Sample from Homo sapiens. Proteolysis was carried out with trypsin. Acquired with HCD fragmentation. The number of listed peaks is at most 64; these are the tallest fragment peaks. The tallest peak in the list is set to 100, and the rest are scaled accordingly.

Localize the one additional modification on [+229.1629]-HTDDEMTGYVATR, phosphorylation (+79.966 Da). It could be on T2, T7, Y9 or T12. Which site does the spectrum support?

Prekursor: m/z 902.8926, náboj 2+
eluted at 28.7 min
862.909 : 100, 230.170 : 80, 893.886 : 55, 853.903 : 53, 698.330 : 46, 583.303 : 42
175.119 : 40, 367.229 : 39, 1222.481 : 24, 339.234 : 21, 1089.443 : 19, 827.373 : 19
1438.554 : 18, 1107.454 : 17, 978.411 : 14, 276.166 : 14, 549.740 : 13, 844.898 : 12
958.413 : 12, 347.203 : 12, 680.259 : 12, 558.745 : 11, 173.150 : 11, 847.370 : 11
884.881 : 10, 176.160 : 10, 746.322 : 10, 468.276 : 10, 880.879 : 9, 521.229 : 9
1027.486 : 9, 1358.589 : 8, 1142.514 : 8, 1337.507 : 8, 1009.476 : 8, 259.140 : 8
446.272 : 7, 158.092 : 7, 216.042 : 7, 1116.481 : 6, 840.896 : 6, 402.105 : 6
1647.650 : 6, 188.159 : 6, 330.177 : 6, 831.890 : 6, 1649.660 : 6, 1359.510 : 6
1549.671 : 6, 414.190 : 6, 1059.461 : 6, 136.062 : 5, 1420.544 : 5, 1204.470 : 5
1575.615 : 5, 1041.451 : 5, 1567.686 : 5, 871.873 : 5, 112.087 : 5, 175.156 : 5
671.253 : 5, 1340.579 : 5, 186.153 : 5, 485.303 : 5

Take b8²⁺ at 558.745, y6 at 746.322 and b8 at 1116.481: this evidence fits Y9 and not T7. Agreement with y2 at 276.166, y3 at 347.203 and b9²⁺ at 680.259 is found for Y9 but not for T12. A fit to b3 at 583.303, b4 at 698.330 and y10 at 1222.481 is obtained with Y9 and not with T2. Site = Y9; peptide = [+229.1629]-HTDDEMTGY[+79.9663]VATR.

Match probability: 99%
Ion assignments: 112.09 -> imm(R-NH3); 158.09 -> y1-NH3; 175.12 -> y1; 216.04 -> imm(Y(ph)); 230.17 -> tag ion; 259.14 -> y2-NH3; 276.17 -> y2; 330.18 -> y3-NH3; 339.23 -> a1; 347.20 -> y3; 367.23 -> b1; 402.11 -> int. TGY[+79.9663]; 446.27 -> y4; 468.28 -> b2; 521.23 -> b7-H2O²⁺; 549.74 -> b8-H2O²⁺; 558.75 -> b8²⁺; 583.30 -> b3; 671.25 -> b9-H2O²⁺; 680.26 -> b9²⁺; 698.33 -> b4; 746.32 -> y6; 827.37 -> b5; 847.37 -> y7; 853.90 -> prec-H3PO4²⁺; 893.89 -> prec-H2O²⁺; 958.41 -> b6; 978.41 -> y8; 1041.45 -> b7-H2O; 1059.46 -> b7; 1089.44 -> y9-H2O; 1107.45 -> y9; 1116.48 -> b8; 1204.47 -> y10-H2O; 1222.48 -> y10; 1337.51 -> y11; 1359.51 -> b9; 1420.54 -> y12-H2O; 1438.55 -> y12